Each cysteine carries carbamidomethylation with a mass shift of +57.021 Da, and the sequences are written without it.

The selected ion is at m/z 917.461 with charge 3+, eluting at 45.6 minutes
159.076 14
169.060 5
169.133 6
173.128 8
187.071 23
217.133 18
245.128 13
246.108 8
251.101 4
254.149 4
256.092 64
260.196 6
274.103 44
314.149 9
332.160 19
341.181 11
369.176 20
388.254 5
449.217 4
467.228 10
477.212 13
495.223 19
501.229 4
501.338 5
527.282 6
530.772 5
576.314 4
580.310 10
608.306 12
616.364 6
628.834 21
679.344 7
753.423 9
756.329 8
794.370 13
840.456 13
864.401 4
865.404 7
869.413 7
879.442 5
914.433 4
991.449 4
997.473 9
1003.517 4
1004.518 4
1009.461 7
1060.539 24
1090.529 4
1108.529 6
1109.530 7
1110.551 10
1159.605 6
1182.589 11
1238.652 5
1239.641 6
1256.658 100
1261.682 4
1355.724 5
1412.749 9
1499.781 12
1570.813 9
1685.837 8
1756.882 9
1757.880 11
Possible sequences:
- DASIPFSYIADASGVPVGYSHDIQLK, probability 99%
Modified residues: none | Chemical formula: C125H188N30O40 | Monoisotopic mass: 2749.3599 Da | Share of listed intensity explained: 79% | Backbone bonds with an ion: 19 of 25 | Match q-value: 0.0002 | Observed mass: 2749.361 Da | Stretches of unproven order: D1-A2, P5-I9, L25-K26
Annotated peaks:
  260.196 y2
  388.254 y3
  501.338 y4
  616.364 y5
  753.423 y6
  840.456 y7
  1003.517 y8
  1060.539 y9
  530.772 y9++
  1159.605 y10
  580.310 y10++
  1256.658 y11
  628.834 y11++
  1355.724 y12
  1412.749 y13
  1499.781 y14
  1570.813 y15
  1685.837 y16
  1756.882 y17
  1182.589 y22++
  187.071 b2
  274.103 b3
  1238.652 y11-H2O
  1239.641 y11-NH3
  169.060 b2-H2O
  256.092 b3-H2O
  369.176 b4-H2O
  159.076 a2
  246.108 a3
  217.133 internal PF-CO
  245.128 internal PF
  251.101 internal SY
  254.149 internal GVP
  314.149 internal PFS-H2O
  332.160 internal PFS
  341.181 internal SGVP
  495.223 internal PFSY
  608.306 internal PFSYI
  679.344 internal PFSYIA
  1004.518 y8 iso1
  1757.880 y17 iso1

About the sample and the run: The proteins were cleaved with trypsin. Instrument used: Orbitrap Fusion Lumos. Fragmentation used: HCD.